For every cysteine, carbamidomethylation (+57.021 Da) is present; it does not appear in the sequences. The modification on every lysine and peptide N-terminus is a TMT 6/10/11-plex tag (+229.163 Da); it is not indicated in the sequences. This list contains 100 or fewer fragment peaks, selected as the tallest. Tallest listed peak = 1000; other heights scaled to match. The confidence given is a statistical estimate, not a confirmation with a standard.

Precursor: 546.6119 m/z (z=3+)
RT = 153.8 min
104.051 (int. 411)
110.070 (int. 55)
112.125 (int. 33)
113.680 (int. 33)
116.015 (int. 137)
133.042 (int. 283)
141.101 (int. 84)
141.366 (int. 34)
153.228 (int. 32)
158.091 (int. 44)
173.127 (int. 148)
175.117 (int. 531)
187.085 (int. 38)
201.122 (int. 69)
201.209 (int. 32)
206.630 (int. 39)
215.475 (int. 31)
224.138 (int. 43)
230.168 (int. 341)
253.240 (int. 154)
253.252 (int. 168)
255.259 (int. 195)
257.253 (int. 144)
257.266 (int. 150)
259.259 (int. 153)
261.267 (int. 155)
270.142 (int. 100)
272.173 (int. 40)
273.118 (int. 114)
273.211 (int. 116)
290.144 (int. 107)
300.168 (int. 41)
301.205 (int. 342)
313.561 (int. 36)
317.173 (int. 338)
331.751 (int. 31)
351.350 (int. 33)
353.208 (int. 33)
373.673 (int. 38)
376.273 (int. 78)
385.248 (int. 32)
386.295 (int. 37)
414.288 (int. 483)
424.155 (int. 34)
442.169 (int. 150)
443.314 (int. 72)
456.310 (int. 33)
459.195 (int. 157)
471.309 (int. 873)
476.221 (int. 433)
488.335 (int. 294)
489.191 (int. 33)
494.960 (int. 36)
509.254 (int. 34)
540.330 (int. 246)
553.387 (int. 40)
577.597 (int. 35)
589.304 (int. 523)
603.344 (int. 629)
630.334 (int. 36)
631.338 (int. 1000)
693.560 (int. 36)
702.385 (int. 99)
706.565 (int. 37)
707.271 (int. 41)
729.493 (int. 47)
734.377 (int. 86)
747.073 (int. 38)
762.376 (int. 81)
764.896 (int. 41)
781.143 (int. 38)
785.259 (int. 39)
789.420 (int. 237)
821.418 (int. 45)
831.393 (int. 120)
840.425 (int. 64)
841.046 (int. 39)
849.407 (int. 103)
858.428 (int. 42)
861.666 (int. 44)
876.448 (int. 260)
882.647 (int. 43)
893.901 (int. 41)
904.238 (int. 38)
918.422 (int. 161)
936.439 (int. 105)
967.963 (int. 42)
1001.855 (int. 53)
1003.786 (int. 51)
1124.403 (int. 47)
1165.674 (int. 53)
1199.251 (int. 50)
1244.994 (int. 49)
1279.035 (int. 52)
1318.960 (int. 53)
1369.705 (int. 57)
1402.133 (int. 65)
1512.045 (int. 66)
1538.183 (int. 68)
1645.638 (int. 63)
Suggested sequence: ALGCMSSLIWDR
Confidence: 99%
Next best: none close
Mods: only the fixed ones | Chemical formula: C68[13C]4H117N18[15N]O20S2 | Calculated monoisotopic mass: 1636.8268 Da | Precursor error: -7.9 ppm | Explained intensity: 63% | Bond coverage: 11 of 11 | From protein: Citrate synthase (MGAL_10B048303, A0A8B6C153) | Precursor neutral mass: 1636.814 Da | Residues the ladder does not order: none
Assigned peaks:
104.051  immonium M
133.042  immonium C(cam)
158.091  y1-NH3+
173.127  int. SL-CO
175.117  y1+
201.122  int. SL
230.168  intact tag
272.173  int. IW-CO
273.118  y2-NH3+
273.211  a1+
290.144  y2+
300.168  int. IW
301.205  b1+
386.295  a2+
414.288  b2+
443.314  a3+
459.195  y3-NH3+
471.309  b3+
476.221  y3+
589.304  y4+
603.344  a4+
631.338  b4+
702.385  y5+
734.377  a5+
762.376  b5+
789.420  y6+
821.418  a6+
831.393  b6-H2O+
849.407  b6+
876.448  y7+
918.422  b7-H2O+
936.439  b7+

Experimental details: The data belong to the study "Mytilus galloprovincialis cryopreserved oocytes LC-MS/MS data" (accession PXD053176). The origin of the sample is Mytilus galloprovincialis. Recorded for this sample: material: oocytes; multiplexed conditions: seawater control, DMSO 1.5 M, ethylene glycol 1.5 M, each cryoprotectant with flash freezing or monitored slow freezing; fraction: 7. Proteins were proteolysed with trypsin. Mass spectrometer: LTQ Orbitrap Elite.